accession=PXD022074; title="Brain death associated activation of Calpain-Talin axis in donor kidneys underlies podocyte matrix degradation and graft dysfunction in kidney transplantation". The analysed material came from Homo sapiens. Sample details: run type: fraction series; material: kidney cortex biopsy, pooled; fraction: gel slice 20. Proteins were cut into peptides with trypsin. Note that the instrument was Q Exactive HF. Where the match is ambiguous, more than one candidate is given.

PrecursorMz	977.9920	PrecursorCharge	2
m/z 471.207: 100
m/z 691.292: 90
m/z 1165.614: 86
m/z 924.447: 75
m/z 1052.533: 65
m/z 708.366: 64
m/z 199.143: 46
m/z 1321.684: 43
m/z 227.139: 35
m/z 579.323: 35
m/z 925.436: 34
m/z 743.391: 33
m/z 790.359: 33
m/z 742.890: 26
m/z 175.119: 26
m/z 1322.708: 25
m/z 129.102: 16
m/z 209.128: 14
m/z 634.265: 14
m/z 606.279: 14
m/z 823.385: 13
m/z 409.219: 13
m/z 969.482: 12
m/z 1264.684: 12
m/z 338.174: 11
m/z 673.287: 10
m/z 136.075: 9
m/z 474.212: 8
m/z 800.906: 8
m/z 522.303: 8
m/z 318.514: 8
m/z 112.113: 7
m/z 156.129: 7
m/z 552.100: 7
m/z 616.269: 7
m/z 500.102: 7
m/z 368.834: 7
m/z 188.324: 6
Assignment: [+26.0157]-LSEDYGVLKTDEGIAYR
Posterior probability: 90%
PTMs: an acetaldehyde adduct on the N-terminus
Cleavages seen: 13 of 16
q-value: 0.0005
Protein: Peroxiredoxin-2 (PRDX2, P32119)
Location: 111-127
Organism: Homo sapiens
Precursor neutral mass: 1953.969 Da
Residues the ladder does not order: L1-S2, E3-D4, A15-Y16
Identified fragments:
112.113 a_1
136.075 imm Y
175.119 y_1
199.143 a_2
209.128 b_2-H2O
227.139 b_2
338.174 b_3-H2O
409.219 y_3
471.207 b_4
522.303 y_4
579.323 y_5
606.279 a_5
634.265 b_5
673.287 b_6-H2O
691.292 b_6
708.366 y_6
742.890 y_13^2
743.391 y_13^2 13C
790.359 b_7
823.385 y_7
924.447 y_8
969.482 precursor-NH3^2
1052.533 y_9
1165.614 y_10
1264.684 y_11